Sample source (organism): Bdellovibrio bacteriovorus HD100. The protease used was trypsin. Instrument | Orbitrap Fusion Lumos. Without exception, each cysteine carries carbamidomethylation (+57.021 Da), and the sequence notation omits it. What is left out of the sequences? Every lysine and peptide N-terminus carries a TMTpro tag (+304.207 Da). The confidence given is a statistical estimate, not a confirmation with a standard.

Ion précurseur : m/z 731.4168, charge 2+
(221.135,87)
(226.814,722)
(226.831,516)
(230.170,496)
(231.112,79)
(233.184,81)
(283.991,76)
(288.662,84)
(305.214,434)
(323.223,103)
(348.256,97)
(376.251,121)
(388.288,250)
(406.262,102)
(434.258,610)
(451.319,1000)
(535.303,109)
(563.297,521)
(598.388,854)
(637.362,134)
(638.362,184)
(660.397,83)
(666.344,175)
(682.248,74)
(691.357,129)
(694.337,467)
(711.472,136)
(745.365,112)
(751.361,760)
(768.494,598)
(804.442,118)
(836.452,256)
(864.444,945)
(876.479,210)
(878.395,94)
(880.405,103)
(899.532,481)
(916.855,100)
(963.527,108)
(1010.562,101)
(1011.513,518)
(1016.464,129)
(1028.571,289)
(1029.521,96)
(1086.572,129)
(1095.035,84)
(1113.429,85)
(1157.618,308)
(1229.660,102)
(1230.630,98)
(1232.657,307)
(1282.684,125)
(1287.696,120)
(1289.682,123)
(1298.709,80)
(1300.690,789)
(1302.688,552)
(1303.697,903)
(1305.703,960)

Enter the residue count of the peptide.
7 residues long.

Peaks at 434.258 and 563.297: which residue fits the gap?
With a residue mass of 129.043, glutamate (E) matches the gap of 129.039.

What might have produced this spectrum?
EEMGIFK
Confidence in the match: 0.99
Next best: none

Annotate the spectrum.
451.319 -> y_1+ +K, 598.388 -> y_2+ +F, 711.472 -> y_3+ +I, 768.494 -> y_4+ +G, 899.532 -> y_5+ +M, 1028.571 -> y_6+ +E, 434.258 -> b_1+ +E, 563.297 -> b_2+ +E, 694.337 -> b_3+ +M, 751.361 -> b_4+ +G, 864.444 -> b_5+ +I, 1011.513 -> b_6+ +F, 1010.562 -> y_6-H2O+, 406.262 -> a_1+, 535.303 -> a_2+, 666.344 -> a_3+, 836.452 -> a_5+, 305.214 -> cleaved tag

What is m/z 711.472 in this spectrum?
Ion y_3+ is the peak at m/z 711.472: the last 3 residues (IFK), charge 1+.